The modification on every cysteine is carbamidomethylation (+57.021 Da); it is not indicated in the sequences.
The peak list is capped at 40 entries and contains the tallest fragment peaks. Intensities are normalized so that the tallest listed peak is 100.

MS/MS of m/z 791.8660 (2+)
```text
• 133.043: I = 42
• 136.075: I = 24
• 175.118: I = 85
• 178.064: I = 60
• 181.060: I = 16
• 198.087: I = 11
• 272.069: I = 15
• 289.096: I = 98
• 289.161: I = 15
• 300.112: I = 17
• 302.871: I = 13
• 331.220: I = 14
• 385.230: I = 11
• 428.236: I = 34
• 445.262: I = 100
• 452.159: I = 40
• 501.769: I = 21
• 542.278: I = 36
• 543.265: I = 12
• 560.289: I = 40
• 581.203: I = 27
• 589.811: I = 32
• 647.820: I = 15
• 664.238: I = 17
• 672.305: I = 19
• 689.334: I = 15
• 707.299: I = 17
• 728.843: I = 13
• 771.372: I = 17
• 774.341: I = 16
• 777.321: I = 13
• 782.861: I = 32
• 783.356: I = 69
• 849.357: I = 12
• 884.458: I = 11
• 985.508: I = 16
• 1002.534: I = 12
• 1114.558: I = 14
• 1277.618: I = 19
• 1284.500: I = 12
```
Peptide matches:
- CQYETLVEN(deam)NRR | 0.98
Mods: deamidation on N9 | Chemical formula: C64H103N21O24S | Calculated monoisotopic mass: 1581.7206 Da | Mass error: -2.0 ppm | Bond coverage: 8 of 11 | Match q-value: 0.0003 | Neutral mass: 1581.717 Da
Assigned peaks: 445.262: y3, 289.096: b2, 175.118: y1, 783.356: precursor-NH3²⁺, 133.043: a1, 560.289: y4, 452.159: b3, 542.278: y4-H2O, 428.236: y3-NH3, 782.861: precursor-H2O²⁺, 581.203: b4, 136.075: imm Y, 501.769: y8²⁺, 1277.618: y10-NH3, 672.305: y5-NH3, 771.372: y6-NH3, 664.238: b5-H2O, 985.508: y8-NH3, 647.820: y10²⁺, 689.334: y5, 272.069: b2-NH3, 331.220: y2, 777.321: b6-H2O, 1002.534: y8, 543.265: y4-NH3, 884.458: y7-NH3

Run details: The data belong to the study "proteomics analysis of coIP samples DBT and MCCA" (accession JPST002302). The specimen is from Mus musculus. Co-immunoprecipitation proteomics from mouse hearts to examine interaction partners of BCKDH complex component DBT and of MCCA in wild type versus mitolnc-deficient mice. Specific antibody pull-downs are compared with IgG control pull-downs, with three biological replicates per group, each analysed as several runs. Recorded for this sample: treatment: anti-MCCA antibody pull-down. The sample was digested using trypsin. Spectra from Q Exactive, fragmentation method HCD.